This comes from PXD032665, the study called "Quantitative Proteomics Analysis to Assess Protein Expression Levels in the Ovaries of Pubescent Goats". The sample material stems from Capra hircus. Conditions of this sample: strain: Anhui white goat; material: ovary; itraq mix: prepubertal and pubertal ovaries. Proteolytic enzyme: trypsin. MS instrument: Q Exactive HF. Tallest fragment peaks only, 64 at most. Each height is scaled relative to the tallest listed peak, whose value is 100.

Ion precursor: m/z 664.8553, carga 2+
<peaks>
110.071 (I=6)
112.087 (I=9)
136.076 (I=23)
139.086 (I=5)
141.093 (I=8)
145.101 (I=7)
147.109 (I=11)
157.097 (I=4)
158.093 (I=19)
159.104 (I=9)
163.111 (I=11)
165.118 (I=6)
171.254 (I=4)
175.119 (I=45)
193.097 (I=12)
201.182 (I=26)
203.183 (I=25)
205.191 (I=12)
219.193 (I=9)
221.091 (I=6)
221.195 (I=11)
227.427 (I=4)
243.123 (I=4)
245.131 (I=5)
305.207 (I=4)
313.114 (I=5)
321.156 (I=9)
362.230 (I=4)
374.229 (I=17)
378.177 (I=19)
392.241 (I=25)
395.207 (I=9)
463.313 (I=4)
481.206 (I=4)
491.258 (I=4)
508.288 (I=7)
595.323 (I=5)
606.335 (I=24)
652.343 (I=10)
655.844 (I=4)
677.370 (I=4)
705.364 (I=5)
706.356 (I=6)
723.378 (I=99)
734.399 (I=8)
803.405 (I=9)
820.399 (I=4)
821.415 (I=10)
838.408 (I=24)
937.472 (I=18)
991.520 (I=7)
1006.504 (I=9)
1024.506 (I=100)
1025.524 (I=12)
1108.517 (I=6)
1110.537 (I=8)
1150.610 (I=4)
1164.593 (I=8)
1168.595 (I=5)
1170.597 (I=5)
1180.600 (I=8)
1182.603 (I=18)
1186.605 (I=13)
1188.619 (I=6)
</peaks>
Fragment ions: immonium R-NH3 at 112.09; immonium Y at 136.08; y_1-NH3 at 158.09; y_1 at 175.12; internal-GY-CO at 193.10; internal-GY at 221.09; y_2-NH3 at 321.16; y_3-NH3 at 378.18; b_1 at 392.24; y_3 at 395.21; a_2 at 463.31; y_4-NH3 at 491.26; y_4 at 508.29; y_5 at 595.32; b_3 at 606.34; y_6 at 652.34; precursor-H2O 2+ at 655.84; b_4 at 677.37; y_7-H2O at 705.36; y_7-NH3 at 706.36; y_7 at 723.38; b_5 at 734.40; b_6-H2O at 803.41; y_8-H2O at 820.40; b_6 at 821.42; y_8 at 838.41; y_9 at 937.47; b_8 at 991.52
Candidate peptides:
* [iTRAQ8plex]-SVDAGSLGYR - confident, 99%
Formula: C50[13C]7H93N16[15N]O19 | Error: -5.9 ppm | Backbone bonds with an ion: 9 of 9 | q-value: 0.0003 | Source protein: Heat shock protein 75 kDa, mitochondrial (TRAP1, A0A452FD38)